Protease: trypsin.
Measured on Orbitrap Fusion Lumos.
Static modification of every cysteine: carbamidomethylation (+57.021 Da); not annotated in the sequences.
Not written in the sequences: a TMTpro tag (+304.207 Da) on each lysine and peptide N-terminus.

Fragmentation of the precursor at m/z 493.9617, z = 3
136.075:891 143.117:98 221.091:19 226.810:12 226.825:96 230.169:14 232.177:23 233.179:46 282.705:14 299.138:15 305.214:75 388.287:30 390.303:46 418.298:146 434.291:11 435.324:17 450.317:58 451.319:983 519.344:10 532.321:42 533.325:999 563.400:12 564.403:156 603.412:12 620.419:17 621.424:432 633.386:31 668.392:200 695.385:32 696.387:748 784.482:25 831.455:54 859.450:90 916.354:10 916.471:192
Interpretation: LDYYGLK
Conf.: confident
Chemical formula: C58[13C]14H112N10[15N]4O18
Monoisotopic mass: 1478.8630 Da
Explained intensity: 90%
Cleavages seen: 6 of 6
Precursor neutral mass: 1478.863 Da
Annotated peaks: 451.32 y1+; 564.40 y2+; 282.71 y2++; 621.42 y3+; 784.48 y4+; 418.30 b1+; 533.33 b2+; 696.39 b3+; 859.45 b4+; 916.47 b5+; 434.29 y1-NH3+; 603.41 y3-H2O+; 390.30 a1+; 668.39 a3+; 831.46 a4+; 221.09 internal YG; 136.08 immonium Y; 305.21 cleaved tag